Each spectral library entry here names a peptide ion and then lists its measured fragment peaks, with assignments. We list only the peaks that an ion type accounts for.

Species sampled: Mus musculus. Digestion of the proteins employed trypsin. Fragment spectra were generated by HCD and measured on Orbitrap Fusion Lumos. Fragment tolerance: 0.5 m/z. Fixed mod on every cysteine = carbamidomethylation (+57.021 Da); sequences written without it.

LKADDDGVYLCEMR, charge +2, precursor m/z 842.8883
157.13 / 10 y1-18
175.12 / 22 y1
242.17 / 51 b2
306.12 / 25 y2
313.21 / 17 b3
428.23 / 19 b4
435.12 / 11 y3
543.17 / 22 b5
595.24 / 28 y4
658.21 / 15 b6
697.31 / 14 b7-18
708.28 / 32 y5
709.35 / 11 y5 13C
786.46 / 100 y13^2
814.31 / 21 b8
815.29 / 12 b8 13C
834.19 / 19 precursor-18^2
871.37 / 75 y6
872.29 / 29 y6 13C
970.39 / 11 y7
1027.43 / 21 y8
1028.40 / 10 y8 13C
1257.47 / 14 y10
1372.49 / 10 y11
1443.58 / 28 y12
1444.54 / 19 y12 13C
Certainty: 99%

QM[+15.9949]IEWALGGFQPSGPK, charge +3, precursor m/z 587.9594
120.17 / 36 immonium F
129.12 / 15 y1-18
147.10 / 90 y1
244.15 / 6 y2
259.14 / 8 b2-17
276.11 / 14 b2
301.18 / 8 y3
372.14 / 12 b3-17
380.82 / 8 y7^2
388.22 / 7 y4
485.24 / 72 y5
486.23 / 22 y5 13C
500.21 / 8 b4-18
518.21 / 9 b4
595.31 / 8 y6-18
596.27 / 19 y6-17
597.27 / 8 y6-17 13C
613.28 / 20 y6
614.31 / 9 y6 13C
687.20 / 8 b5-17 or y13^2
704.25 / 10 b5
757.28 / 12 b6-18
758.27 / 14 b6-17
759.22 / 6 b6-17 13C
760.31 / 17 y7 or b14^2
775.45 / 60 b6
817.35 / 29 y8 or y15^2
874.36 / 100 y9
875.39 / 51 y9 13C
987.48 / 6 y10
Certainty: 99%

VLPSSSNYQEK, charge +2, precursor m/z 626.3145
129.12 / 33 y1-18
147.14 / 16 y1
185.14 / 50 a2
213.16 / 14 b2
258.14 / 6 y2-18
276.12 / 8 y2
387.12 / 7 y3-17
428.24 / 7 y7^2
520.19 / 100 y9^2
576.98 / 10 y10^2
681.44 / 9 y5
768.38 / 16 y6
855.36 / 36 y7
856.30 / 13 y7 13C
942.40 / 40 y8
943.36 / 13 y8 13C
1039.38 / 13 y9
Certainty: 99%